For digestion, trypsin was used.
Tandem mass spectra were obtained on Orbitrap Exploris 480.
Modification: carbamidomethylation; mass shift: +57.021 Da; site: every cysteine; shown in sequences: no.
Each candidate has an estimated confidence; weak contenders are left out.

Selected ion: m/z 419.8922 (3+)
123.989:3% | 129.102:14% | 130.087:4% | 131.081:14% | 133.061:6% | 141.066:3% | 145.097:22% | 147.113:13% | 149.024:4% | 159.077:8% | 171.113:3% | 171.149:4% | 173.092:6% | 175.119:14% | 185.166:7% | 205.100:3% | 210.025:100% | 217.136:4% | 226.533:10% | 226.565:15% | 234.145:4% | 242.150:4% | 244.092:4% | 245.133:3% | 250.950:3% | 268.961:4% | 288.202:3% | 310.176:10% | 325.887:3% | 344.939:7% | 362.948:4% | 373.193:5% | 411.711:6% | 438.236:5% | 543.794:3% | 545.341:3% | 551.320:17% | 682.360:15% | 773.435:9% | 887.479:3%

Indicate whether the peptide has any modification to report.
No modifications to list.

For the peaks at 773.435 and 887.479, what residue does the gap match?
The match is asparagine (N): gap 114.044, residue mass 114.043.

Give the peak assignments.
175.12 y1 +R, 288.20 y2 +L, 545.34 y4 +KE, 773.44 y6 +PM, 887.48 y7 +N, 173.09 b2 +TA, 145.10 a2, 242.15 a3

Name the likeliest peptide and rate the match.
TAPTNPMKELR
Confidence: 99%
Alternatives: n/a